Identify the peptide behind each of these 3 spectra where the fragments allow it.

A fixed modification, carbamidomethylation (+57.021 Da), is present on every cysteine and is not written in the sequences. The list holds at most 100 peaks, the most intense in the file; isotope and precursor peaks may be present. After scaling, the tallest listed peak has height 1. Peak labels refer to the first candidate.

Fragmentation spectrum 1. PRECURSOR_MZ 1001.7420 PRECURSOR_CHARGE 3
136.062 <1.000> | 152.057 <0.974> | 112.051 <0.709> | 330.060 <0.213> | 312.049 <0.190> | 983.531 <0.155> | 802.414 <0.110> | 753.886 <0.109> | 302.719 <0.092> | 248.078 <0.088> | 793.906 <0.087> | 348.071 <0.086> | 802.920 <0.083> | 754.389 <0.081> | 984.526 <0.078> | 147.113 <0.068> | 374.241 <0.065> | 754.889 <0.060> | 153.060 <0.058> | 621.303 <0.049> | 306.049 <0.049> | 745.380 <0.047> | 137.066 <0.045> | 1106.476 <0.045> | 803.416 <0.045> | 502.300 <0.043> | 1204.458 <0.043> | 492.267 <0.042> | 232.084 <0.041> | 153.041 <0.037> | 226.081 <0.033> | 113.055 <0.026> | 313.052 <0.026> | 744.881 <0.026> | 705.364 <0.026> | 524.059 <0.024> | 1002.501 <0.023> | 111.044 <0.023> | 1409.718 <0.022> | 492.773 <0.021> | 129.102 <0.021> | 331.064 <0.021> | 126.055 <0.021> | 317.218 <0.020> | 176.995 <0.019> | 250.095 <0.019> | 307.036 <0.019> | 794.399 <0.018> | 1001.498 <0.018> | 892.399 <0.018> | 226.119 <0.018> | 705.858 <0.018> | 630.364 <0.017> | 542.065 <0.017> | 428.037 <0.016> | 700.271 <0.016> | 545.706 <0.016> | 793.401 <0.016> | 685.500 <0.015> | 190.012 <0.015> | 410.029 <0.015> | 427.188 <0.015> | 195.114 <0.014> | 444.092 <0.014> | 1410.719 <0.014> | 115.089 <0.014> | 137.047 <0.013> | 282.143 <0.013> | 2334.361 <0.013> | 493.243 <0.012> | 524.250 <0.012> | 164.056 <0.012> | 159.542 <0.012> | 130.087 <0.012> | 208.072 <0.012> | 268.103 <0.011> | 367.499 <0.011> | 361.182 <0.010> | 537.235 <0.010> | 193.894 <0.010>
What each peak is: 983.531 y9 | 802.414 y15^2 | 753.886 y14^2 | 793.906 y15-NH3^2 | 802.920 y15^2 iso1 | 754.389 y14^2 iso1 | 984.526 y9 iso1 | 147.113 y1 | 374.241 y4 | 754.889 y14^2 iso2 | 745.380 y14-NH3^2 | 803.416 y15^2 iso2 | 502.300 y5 | 492.267 y9^2 | 744.881 y14-H2O^2 | 705.364 y13^2 | 1409.718 y13 | 492.773 y9^2 iso1 | 129.102 y1-H2O | 317.218 y3 | 630.364 y6 | 793.401 y15-H2O^2 | 1410.719 y13 iso1 | 130.087 y1-NH3
Interpretation: T[Phospho]MTHT[Phospho]ATSNT[Phospho]NPPPSNQPQQQQGGIK
Reliability: 10%
Next best: T[Phospho]MTHTATS[Phospho]NT[Phospho]NPPPSNQPQQQQGGIK (10%); TMTHT[Phospho]ATS[Phospho]NT[Phospho]NPPPSNQPQQQQGGIK (10%); T[Phospho]MT[Phospho]HTATSNT[Phospho]NPPPSNQPQQQQGGIK (10%); other (60%)
These differ only in where the modification sits.

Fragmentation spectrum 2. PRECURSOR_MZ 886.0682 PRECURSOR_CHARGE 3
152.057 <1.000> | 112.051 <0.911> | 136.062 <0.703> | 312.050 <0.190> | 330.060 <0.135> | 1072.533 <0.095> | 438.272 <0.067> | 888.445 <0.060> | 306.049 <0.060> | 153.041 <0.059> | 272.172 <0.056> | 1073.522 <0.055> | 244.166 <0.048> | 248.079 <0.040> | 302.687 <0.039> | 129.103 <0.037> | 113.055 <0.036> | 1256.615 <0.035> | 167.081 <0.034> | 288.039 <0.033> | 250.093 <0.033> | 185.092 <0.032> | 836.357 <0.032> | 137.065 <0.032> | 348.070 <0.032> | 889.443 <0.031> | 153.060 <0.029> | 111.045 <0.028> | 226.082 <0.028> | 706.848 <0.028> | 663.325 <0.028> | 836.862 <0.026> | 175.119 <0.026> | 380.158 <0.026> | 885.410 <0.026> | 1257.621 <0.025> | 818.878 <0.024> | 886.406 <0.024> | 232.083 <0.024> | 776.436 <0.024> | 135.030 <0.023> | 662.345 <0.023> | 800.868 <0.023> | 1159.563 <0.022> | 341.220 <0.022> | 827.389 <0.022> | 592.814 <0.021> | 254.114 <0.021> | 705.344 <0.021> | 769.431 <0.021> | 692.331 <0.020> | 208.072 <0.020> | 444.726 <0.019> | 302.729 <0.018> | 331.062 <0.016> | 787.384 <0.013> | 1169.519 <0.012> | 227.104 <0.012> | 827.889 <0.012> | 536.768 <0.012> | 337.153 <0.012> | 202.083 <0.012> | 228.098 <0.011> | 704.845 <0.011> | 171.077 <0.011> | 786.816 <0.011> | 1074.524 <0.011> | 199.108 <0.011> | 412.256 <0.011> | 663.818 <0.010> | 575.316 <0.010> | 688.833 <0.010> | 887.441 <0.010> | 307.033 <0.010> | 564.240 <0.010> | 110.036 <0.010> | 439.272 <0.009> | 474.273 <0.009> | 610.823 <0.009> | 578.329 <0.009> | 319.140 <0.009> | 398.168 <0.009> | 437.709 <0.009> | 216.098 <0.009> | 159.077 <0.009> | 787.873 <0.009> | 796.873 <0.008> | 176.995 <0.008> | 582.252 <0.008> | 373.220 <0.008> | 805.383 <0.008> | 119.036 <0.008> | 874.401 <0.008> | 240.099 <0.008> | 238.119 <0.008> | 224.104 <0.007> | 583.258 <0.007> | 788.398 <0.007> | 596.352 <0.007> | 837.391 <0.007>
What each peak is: 244.166 y2 | 129.103 y1-H2O | 776.436 y8-H3PO4 | 412.256 y4 | 578.329 y6-H3PO4 | 437.709 y8^2 | 874.401 y8
Interpretation: ESEKPASAPTNGASNNPEPTPS[Phospho]PAPK picked at isotope +1
Reliability: 25%
Next best: ESEKPASAPTNGASNNPEPT[Phospho]PSPAPK picked at isotope +1 (15%); PSLCT[Phospho]RTMNWTHQPNDAHRPR picked at isotope +1 (15%); ESEKPASAPTN[Deamidated]GASNNPEPT[Phospho]PSPAPK (5%); other (40%)

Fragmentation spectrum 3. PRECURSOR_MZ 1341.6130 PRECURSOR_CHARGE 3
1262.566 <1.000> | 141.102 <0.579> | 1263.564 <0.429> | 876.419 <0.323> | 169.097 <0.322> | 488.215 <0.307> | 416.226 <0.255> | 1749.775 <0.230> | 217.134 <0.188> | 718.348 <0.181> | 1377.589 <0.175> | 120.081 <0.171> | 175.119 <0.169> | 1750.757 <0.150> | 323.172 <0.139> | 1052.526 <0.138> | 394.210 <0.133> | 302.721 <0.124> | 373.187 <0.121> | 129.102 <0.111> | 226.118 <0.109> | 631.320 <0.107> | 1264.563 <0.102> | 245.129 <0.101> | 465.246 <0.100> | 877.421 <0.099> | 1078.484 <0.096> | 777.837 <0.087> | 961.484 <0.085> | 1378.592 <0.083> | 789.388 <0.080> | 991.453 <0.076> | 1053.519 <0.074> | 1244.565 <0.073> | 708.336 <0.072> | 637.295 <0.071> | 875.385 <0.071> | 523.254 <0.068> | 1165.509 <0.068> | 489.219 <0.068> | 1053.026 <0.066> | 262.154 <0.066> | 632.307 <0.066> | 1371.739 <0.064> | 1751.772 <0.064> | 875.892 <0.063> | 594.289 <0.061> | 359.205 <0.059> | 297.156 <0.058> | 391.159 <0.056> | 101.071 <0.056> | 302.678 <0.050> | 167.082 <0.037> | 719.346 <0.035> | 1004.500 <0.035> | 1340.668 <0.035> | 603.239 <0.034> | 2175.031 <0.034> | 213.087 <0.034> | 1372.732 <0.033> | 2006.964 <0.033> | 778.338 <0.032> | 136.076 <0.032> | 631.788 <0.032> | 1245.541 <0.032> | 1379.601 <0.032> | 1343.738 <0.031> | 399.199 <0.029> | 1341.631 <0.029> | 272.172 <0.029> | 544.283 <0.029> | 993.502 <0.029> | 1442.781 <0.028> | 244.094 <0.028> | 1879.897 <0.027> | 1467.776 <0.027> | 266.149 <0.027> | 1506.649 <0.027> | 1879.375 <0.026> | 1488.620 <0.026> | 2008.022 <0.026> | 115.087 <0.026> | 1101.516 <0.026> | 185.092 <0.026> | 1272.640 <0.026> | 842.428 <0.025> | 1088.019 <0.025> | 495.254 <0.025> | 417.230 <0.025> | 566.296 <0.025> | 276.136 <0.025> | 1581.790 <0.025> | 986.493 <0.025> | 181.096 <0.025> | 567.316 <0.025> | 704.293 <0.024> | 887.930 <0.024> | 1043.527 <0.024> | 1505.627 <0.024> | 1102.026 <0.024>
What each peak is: 1262.566 y13 | 141.102 a2 | 1263.564 y13 iso1 | 876.419 y9 | 169.097 b2 | 488.215 int. DPFQ | 416.226 y4 | 1749.775 y17 | 718.348 y7 | 1377.589 y14 | 120.081 imm F | 175.119 y1 | 323.172 int. PPQ | 394.210 b4 | 373.187 int. PFQ | 226.118 int. PQ | 631.320 y6 | 1264.563 y13 iso2 | 245.129 y2-NH3 | 465.246 b5 | 877.421 y9 iso1 | 1078.484 y11 | 961.484 b9 | 1378.592 y14 iso1 | 789.388 y8 | 991.453 y10 | 1244.565 y13-H2O | 708.336 b7 | 637.295 int. PPQAEN | 875.385 y17^2 | 523.254 int. PPQAE | 1165.509 y12 | 489.219 int. DPFQ iso1 | 262.154 y2 | 1371.739 b13 | 875.892 y17^2 iso1 | 594.289 b6 | 359.205 y3 | 297.156 int. PQA | 391.159 int. FQD | 101.071 imm Q | 167.082 int. PS-H2O | 719.346 y7 iso1 | 213.087 int. DP | 1372.732 b13 iso1 | 136.076 imm Y | 631.788 y13^2 | 1245.541 y13-NH3 | 1379.601 y14 iso2 | 1343.738 a13 | 399.199 y4-NH3 | 544.283 y5 | 1442.781 b14 | 244.094 int. EN | 266.149 b3 | 1488.620 y15-NH3 | 185.092 int. PS | 417.230 y4 iso1 | 566.296 a6 | 276.136 int. FQ
Interpretation: APPQAENPRPTLVAGNS[Phospho]YLTDPFQDPSSDSASSQGPSR picked at isotope +1
Reliability: 40%
Next best: APPQAENPRPTLVAGNSYLT[Phospho]DPFQDPSSDSASSQGPSR picked at isotope +1 (25%); APPQAENPRPTLVAGN[Deamidated]S[Phospho]YLTDPFQDPSSDSASSQGPSR (25%); APPQAENPRPTLVAGNSY[Phospho]LTDPFQDPSSDSASSQGPSR picked at isotope +1 (5%)
From protein: Glycosyltransferase 2-like domain-containing protein (NCU08226, Q7S3L7)

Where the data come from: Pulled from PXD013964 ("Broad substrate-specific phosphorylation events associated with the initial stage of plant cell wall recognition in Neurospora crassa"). The sample comes from Neurospora crassa. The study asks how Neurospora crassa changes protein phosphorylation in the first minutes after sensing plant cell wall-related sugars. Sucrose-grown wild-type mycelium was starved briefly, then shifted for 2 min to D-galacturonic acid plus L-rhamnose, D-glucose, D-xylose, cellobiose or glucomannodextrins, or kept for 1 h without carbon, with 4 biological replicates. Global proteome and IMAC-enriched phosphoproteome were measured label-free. The peptides result from digestion with trypsin. The measurements were made on Q Exactive.